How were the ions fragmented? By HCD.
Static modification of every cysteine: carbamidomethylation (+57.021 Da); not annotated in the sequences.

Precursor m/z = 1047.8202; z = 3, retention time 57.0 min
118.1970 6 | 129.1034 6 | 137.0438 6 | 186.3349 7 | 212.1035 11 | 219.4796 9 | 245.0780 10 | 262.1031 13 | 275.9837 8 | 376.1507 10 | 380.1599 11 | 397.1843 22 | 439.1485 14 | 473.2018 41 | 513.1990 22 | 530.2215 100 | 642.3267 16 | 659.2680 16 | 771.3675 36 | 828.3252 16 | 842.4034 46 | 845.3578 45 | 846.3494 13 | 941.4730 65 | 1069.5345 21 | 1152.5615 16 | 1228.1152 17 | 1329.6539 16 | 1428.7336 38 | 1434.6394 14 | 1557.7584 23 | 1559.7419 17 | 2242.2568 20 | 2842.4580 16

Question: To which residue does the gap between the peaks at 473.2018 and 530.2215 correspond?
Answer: Subtraction gives 57.0197, which matches the residue mass of glycine (G) (57.0215).

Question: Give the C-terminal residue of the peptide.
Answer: D (aspartate).

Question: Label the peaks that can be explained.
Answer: y2 +QD = 262.1031, y3 +N = 376.1507, y4 +P = 473.2018, y5 +G = 530.2215, y6 +E = 659.2680, y7 +W = 845.3578, b6 = 642.3267, b7 +E = 771.3675, b8 +A = 842.4034, b9 +V = 941.4730, b10 +Q = 1069.5345, b12 +M(ox)L = 1329.6539, b13 +V = 1428.7336, b14 +E = 1557.7584, y2-NH3 = 245.0780, y5-NH3 = 513.1990, y7-NH3 = 828.3252, PN internal = 212.1035, GPNQ internal = 397.1843

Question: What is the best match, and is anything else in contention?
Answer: ARGDLEEAVQM(ox)LVEGKEEGPAAWEGPNQD (confidence 0.99)